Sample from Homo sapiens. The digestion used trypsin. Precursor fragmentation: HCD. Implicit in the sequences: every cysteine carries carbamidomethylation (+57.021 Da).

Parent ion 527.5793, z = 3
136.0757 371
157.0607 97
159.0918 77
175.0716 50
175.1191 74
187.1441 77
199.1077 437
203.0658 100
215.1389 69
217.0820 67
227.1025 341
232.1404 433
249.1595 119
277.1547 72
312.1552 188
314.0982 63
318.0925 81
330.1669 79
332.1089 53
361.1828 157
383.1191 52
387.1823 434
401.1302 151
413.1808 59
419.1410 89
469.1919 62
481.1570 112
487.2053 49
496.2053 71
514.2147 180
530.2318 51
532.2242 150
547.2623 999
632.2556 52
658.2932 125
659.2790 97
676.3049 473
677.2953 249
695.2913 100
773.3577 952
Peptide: SN[Deamidated]DTLYIPEWEGR
Probability: 0.99
Mods: deamidation on N2
Calculated monoisotopic mass: 1579.7155 Da
Cleavages seen: 11 of 12
Stretches of unproven order: S1-N2
Fragment ions:
136.0757  imm Y
159.0918  imm W
175.0716  a_2
175.1191  y_1
187.1441  internal-TL-CO
199.1077  internal-PE-CO
203.0658  b_2
215.1389  internal-TL
217.0820  internal-DT
227.1025  internal-PE
232.1404  y_2
249.1595  internal-LY-CO
277.1547  internal-LY
312.1552  internal-DTL-H2O
314.0982  internal-N[Deamidated]DT-H2O
318.0925  b_3
330.1669  internal-DTL
332.1089  internal-N[Deamidated]DT
361.1828  y_3
387.1823  y_6^2
401.1302  b_4-H2O
413.1808  internal-PEW
419.1410  b_4
514.2147  b_5-H2O
530.2318  y_4-NH3
532.2242  b_5
547.2623  y_4
658.2932  y_5-H2O
659.2790  y_5-NH3
676.3049  y_5
695.2913  b_6
773.3577  y_6